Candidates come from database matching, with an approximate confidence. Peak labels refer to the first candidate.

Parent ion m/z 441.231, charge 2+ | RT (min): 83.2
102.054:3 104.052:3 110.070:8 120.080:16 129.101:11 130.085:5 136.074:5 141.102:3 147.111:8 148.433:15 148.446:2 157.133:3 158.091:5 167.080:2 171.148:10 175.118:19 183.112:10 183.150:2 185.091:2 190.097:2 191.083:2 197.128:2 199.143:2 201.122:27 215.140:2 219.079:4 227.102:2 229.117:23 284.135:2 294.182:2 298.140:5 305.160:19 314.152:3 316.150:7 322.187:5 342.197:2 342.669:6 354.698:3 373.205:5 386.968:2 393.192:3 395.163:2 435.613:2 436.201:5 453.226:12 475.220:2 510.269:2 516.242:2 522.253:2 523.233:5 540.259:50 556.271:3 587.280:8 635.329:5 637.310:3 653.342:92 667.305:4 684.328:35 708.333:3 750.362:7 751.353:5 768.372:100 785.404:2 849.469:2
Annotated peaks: 175.118: y1 +R, 322.187: y2 +F, 453.226: y3 +M, 540.259: y4 +S, 653.342: y5 +I, 768.372: y6 +D, 229.117: b2 +ID, 342.197: b3 +I, 158.091: y1-NH3, 305.160: y2-NH3, 436.201: y3-NH3, 522.253: y4-H2O, 523.233: y4-NH3, 635.329: y5-H2O, 750.362: y6-H2O, 201.122: a2, 191.083: internal SM-CO, 219.079: internal SM, 298.140: internal DIS-H2O, 316.150: internal DIS, 104.052: immonium M, 120.080: immonium F
Rank 1: IDISMFR, probability 0.99
Modifications: none
Molecular formula: C39H64N10O11S
Calculated monoisotopic mass: 880.4477 Da
Share of listed intensity explained: 67%
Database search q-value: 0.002
Neutral mass: 880.447 Da
Order not shown by the fragments: none

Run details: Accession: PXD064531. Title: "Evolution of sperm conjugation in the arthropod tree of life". Conditions of this sample: organism: Cuerna striata; material: spermatostyles (pooled from several males); extract: SDS-PAGE gel slice, in-gel tryptic digest; fraction: gel slice 4. The digesting enzyme was trypsin. Mass spectrometer used: Orbitrap Fusion Lumos.